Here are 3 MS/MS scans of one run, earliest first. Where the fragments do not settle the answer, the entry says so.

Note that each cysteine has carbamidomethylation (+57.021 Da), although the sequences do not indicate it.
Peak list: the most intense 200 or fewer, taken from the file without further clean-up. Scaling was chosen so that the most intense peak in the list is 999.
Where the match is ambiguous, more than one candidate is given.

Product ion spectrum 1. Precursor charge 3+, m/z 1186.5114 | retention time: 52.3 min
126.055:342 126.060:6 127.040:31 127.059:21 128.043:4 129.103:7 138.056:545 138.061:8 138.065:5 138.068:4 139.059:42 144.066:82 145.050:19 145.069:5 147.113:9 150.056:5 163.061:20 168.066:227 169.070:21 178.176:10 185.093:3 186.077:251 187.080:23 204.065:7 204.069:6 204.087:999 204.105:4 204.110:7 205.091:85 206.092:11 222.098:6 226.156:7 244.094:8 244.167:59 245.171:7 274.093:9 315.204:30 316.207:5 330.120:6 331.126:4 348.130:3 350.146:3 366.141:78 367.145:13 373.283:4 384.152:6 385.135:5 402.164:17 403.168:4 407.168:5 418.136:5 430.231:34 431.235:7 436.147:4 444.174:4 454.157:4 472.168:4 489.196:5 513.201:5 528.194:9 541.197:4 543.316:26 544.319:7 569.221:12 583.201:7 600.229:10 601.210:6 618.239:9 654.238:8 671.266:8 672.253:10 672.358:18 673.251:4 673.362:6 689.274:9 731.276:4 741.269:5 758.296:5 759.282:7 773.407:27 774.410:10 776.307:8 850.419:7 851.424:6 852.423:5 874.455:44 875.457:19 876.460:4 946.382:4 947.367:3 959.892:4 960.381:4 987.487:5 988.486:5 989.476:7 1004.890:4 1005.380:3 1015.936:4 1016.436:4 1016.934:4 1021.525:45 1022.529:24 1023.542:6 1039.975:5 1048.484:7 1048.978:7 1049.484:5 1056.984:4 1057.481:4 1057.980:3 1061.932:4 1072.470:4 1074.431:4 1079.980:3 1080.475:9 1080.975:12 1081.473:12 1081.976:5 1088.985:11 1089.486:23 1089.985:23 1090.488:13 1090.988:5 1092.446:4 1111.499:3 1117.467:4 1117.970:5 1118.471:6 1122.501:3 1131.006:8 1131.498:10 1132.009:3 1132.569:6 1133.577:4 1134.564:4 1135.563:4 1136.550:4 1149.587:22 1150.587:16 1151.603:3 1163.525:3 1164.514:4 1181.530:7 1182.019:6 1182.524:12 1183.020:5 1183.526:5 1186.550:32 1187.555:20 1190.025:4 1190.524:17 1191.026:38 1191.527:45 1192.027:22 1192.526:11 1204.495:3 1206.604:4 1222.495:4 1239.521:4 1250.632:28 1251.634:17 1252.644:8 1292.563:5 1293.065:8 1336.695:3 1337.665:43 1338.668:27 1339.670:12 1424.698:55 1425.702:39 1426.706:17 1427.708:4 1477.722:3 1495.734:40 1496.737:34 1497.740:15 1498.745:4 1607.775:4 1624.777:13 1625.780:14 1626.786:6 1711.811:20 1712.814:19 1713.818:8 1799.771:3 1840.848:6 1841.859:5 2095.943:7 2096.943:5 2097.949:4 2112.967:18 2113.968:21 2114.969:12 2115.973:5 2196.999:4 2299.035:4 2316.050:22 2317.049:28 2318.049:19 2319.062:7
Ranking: {"GTNESEASSTQFTTEIDAPK with an N-glycan of about 1445 Da, composition not settled": "good"}
Fragment ions: y(1)-H2O+ 129.103, HexNAc fragment oxonium 138.056, HexNAc fragment oxonium 144.066, HexNAc fragment oxonium iso1 145.069, HexNAc-2H2O oxonium 168.066, HexNAc-2H2O oxonium iso1 169.070, HexNAc-H2O oxonium 186.077, HexNAc-H2O oxonium iso1 187.080, HexNAc oxonium 204.087, HexNAc oxonium iso1 205.091, HexNAc oxonium iso2 206.092, y(2)-H2O+ 226.156, int(NE) 244.094, y(2)+ 244.167, y(2)+ iso1 245.171, y(3)+ 315.204, y(3)+ iso1 316.207, int(NES) 331.126, HexHexNAc oxonium 366.141, HexHexNAc oxonium iso1 367.145, b(4)+ 402.164, b(4)+ iso1 403.168, y(4)+ 430.231, y(4)+ iso1 431.235, y(5)+ 543.316, y(5)+ iso1 544.319, b(6)-H2O+ 600.229, b(7)-NH3+ 672.253, y(6)+ 672.358, b(7)-NH3+ iso1 673.251, y(6)+ iso1 673.362, y(7)+ 773.407, y(7)+ iso1 774.410, y(8)+ 874.455, y(8)+ iso1 875.457, y(8)+ iso2 876.460, y(9)+ 1021.525, y(9)+ iso1 1022.529, y(10)+ 1149.587, y(10)+ iso1 1150.587, y(11)+ 1250.632, y(11)+ iso1 1251.634, y(11)+ iso2 1252.644, y(12)+ 1337.665, y(12)+ iso1 1338.668, y(12)+ iso2 1339.670, y(13)+ 1424.698, y(13)+ iso1 1425.702, y(13)+ iso2 1426.706, y(13)+ iso3 1427.708, y(14)+ 1495.734, y(14)+ iso1 1496.737, y(14)+ iso2 1497.740, y(14)+ iso3 1498.745, y(15)+ 1624.777, y(15)+ iso1 1625.780, y(15)+ iso2 1626.786, y(16)+ 1711.811, y(16)+ iso1 1712.814, y(16)+ iso2 1713.818, Y0+ 2112.967, Y0+ iso1 2113.968, Y0+ iso2 2114.969, Y0+ iso3 2115.973, Y1+ 2316.050, Y1+ iso1 2317.049, Y1+ iso2 2318.049, Y1+ iso3 2319.062

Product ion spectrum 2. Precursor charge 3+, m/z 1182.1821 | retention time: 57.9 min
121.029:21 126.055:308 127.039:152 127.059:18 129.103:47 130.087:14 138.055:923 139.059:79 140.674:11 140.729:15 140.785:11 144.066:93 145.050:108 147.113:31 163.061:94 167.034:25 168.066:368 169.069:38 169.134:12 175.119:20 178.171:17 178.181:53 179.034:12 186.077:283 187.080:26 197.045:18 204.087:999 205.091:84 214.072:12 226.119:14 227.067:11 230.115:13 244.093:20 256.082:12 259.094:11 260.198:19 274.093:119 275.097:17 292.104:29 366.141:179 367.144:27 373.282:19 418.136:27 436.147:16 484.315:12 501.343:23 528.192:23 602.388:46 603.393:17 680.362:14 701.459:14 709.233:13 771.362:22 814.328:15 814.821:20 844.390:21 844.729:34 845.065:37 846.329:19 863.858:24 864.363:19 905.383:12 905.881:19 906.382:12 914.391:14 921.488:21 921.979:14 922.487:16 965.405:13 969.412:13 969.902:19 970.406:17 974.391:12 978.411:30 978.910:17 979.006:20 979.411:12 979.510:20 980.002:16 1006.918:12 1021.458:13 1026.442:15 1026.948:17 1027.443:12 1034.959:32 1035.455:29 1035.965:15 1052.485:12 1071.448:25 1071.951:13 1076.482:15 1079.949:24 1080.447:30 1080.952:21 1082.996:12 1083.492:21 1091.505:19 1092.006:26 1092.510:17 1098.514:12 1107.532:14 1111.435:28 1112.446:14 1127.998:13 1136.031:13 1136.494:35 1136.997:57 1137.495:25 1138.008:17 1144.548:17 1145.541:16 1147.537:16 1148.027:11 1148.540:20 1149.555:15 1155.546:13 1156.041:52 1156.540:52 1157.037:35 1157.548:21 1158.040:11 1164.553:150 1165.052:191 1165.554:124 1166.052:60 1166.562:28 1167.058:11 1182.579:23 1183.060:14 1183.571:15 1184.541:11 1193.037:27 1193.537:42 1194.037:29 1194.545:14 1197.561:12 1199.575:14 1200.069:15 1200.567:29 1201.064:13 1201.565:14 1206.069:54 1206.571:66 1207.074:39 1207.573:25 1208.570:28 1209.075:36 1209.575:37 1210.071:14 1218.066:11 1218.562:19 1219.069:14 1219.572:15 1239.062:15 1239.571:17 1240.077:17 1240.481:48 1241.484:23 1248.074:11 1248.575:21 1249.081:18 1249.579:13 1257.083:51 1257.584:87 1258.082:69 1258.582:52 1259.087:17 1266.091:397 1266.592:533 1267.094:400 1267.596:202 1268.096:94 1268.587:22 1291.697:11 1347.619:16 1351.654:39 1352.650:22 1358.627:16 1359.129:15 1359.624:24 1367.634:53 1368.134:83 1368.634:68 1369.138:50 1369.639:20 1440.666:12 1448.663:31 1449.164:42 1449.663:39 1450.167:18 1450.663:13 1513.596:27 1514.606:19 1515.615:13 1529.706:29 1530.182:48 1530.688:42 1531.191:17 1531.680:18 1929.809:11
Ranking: {"DQSEDDRQHECLNVTQLLK with an N-glycan of about 1216 Da, composition not settled": "good"}
Fragment ions: y(1)-H2O+ 129.103, y(1)-NH3+ 130.087, HexNAc fragment oxonium 138.055, HexNAc fragment oxonium iso1 139.059, HexNAc fragment oxonium 144.066, y(1)+ 147.113, HexNAc-2H2O oxonium 168.066, HexNAc-2H2O oxonium iso1 169.069, HexNAc-H2O oxonium 186.077, HexNAc-H2O oxonium iso1 187.080, HexNAc oxonium 204.087, HexNAc oxonium iso1 205.091, int(TQ) 230.115, b(2)+ 244.093, y(2)+ 260.198, HexHexNAc oxonium 366.141, HexHexNAc oxonium iso1 367.144, y(3)+ 373.282, y(4)+ 501.343, Hex2HexNAc oxonium 528.192, y(5)+ 602.388, y(5)+ iso1 603.393, y(6)+ 701.459, b(13)++ 814.328, Y1+++ 844.390, Y1+++ iso1 844.729, Y1+++ iso2 845.065, b(7)+ 846.329, b(14)++ 863.858, b(14)++ iso1 864.363, b(15)-H2O++ 905.383, b(15)-NH3++ 905.881, b(15)-NH3++ iso1 906.382, b(15)++ 914.391, b(16)-H2O++ 969.412, b(16)-NH3++ 969.902, b(16)-NH3++ iso1 970.406, b(8)+ 974.391, b(16)++ 978.411, b(16)++ iso1 978.910, b(16)++ iso2 979.411, b(17)-NH3++ 1026.442, b(17)-NH3++ iso1 1026.948, b(17)-NH3++ iso2 1027.443, b(17)++ 1034.959, b(17)++ iso1 1035.455, b(17)++ iso2 1035.965, b(18)-NH3++ 1082.996, b(18)-NH3++ iso1 1083.492, b(18)++ 1091.505, b(18)++ iso1 1092.006, b(18)++ iso2 1092.510, y(18)-NH3++ 1098.514, b(9)+ 1111.435, b(9)+ iso1 1112.446, Y0++ 1164.553, Y0++ iso1 1165.052, Y0++ iso2 1165.554, Y0++ iso3 1166.052, b(10)+ 1240.481, b(10)+ iso1 1241.484, Y1++ 1266.091, Y1++ iso1 1266.592, Y1++ iso2 1267.094, Y1++ iso3 1267.596, Y2++ 1367.634, Y2++ iso1 1368.134, Y2++ iso2 1368.634, Y2++ iso3 1369.138, Y3++ 1448.663, Y3++ iso1 1449.164, Y3++ iso2 1449.663, Y3++ iso3 1450.167, b(12)+ 1513.596, b(12)+ iso1 1514.606, b(12)+ iso2 1515.615, Y4++ 1529.706

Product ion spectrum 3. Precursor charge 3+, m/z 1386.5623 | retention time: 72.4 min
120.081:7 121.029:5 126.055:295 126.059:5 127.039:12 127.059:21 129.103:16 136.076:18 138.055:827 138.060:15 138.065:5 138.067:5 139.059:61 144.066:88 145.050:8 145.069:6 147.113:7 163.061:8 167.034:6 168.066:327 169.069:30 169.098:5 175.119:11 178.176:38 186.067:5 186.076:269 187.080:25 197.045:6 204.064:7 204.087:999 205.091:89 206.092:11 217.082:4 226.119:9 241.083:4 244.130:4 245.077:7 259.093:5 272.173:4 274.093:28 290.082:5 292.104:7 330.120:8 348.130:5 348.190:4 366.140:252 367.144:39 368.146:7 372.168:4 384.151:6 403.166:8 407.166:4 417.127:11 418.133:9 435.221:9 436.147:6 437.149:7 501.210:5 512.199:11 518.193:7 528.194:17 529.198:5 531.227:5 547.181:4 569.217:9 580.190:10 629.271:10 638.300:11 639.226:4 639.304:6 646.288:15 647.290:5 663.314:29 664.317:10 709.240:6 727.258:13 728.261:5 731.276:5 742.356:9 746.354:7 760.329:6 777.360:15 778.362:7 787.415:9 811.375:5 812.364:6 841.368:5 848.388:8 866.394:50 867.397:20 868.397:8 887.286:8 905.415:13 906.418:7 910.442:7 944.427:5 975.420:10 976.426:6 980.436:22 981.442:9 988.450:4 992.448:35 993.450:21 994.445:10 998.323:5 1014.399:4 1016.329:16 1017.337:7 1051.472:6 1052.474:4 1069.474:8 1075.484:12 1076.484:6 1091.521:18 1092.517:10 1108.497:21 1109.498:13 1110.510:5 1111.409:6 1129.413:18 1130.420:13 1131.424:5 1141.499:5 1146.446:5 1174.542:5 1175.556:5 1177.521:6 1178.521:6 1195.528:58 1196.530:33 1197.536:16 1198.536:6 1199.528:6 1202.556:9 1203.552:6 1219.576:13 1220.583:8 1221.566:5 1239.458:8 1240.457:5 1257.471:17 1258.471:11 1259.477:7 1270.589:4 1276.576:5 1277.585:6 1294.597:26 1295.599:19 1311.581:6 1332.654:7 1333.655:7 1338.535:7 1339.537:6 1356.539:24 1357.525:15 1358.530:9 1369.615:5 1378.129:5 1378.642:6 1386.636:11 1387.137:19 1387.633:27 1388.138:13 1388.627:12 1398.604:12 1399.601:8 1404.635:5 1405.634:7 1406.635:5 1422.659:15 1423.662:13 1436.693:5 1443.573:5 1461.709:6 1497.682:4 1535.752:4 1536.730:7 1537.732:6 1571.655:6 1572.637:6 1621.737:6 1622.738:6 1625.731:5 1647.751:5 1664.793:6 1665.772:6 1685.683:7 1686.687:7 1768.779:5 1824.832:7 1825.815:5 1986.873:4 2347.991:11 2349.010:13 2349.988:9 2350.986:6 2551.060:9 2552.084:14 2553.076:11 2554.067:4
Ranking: not identified

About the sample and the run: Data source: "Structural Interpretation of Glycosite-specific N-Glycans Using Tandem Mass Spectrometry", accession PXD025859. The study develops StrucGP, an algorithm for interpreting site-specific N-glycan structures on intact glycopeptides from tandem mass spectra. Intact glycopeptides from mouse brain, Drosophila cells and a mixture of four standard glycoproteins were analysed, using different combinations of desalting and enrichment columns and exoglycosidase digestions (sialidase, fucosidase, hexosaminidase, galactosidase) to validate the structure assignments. Recorded for this sample: organism: Mus musculus; material: brain; treatment: untreated; extract: MAX glycopeptide enrichment. Enzymatic digestion was performed using trypsin. Acquired on Orbitrap Fusion Lumos with HCD.